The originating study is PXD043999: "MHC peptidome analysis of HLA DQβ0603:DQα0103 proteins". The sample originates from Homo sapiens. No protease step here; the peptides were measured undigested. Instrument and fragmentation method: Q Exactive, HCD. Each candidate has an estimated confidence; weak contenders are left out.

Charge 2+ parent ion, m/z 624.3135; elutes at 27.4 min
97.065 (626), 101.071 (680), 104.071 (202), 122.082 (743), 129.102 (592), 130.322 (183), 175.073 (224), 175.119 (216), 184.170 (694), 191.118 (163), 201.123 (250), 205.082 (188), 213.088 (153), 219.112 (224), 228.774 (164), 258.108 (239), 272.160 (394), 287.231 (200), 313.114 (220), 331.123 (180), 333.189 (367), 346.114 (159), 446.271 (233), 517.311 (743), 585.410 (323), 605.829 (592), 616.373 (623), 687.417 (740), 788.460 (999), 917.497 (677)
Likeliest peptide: DSQETAVAIASR 0.99
Precursor mass error: -2.3 ppm | Backbone bonds with an ion: 8 of 11
Ion assignments: 101.071 [imm Q], 175.073 [a(2)], 175.119 [y(1)], 258.108 [internal QE], 272.160 [internal TAV], 313.114 [b(3)-18], 331.123 [b(3)], 333.189 [y(3)], 446.271 [y(4)], 517.311 [y(5)], 616.373 [y(6)], 687.417 [y(7)], 788.460 [y(8)], 917.497 [y(9)]